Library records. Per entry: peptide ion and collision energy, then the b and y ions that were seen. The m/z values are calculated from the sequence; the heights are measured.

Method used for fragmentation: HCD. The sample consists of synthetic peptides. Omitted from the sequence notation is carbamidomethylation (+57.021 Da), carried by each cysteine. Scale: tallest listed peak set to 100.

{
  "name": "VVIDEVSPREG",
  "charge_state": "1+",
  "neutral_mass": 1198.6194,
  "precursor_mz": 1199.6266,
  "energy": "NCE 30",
  "mz": [199.14,458.24,545.27,556.30,644.34,655.37,742.40,773.38,995.55,1124.59],
  "height": [10,22,7,18,31,6,7,100,6,11],
  "label": ["b2","y4","y5","b5","y6","b6","b7","y7","b9","b10"]
}

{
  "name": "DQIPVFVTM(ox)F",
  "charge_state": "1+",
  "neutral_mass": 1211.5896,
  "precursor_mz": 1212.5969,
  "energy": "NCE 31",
  "mz": [244.09,313.12,357.18,414.17,454.23,513.24,660.31,700.37,799.43,856.43],
  "height": [100,32,39,82,10,16,28,28,26,92],
  "label": ["b2","y2","b3","y3","b4","y4","y5","b6","b7","y7"]
}

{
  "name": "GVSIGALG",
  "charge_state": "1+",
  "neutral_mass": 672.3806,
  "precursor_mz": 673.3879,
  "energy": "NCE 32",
  "mz": [157.10,189.12,244.13,260.16,317.18,357.21,430.27,485.27,517.30,598.36],
  "height": [34,41,100,8,13,10,20,44,5,11],
  "label": ["b2","y2","b3","y3","y4","b4","y5","b6","y6","b7"]
}

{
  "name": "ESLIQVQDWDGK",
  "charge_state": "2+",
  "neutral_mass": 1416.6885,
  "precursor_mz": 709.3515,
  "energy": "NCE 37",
  "mz": [147.11,204.13,217.08,319.16,330.17,443.25,505.24,620.27,748.33,847.39,975.45,1088.54],
  "height": [28,92,88,78,62,8,98,100,58,95,57,26],
  "label": ["y1","y2","b2","y3","b3","b4","y4","y5","y6","y7","y8","y9"]
}

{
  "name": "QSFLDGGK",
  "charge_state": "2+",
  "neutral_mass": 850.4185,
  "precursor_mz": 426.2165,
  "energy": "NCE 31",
  "mz": [147.11,204.13,216.10,261.16,363.17,376.18,489.27,591.28,636.34,705.32,723.37],
  "height": [18,15,4,51,2,100,34,1,15,3,8],
  "label": ["y1","y2","b2","y3","b3","y4","y5","b5","y6","b7","y7"]
}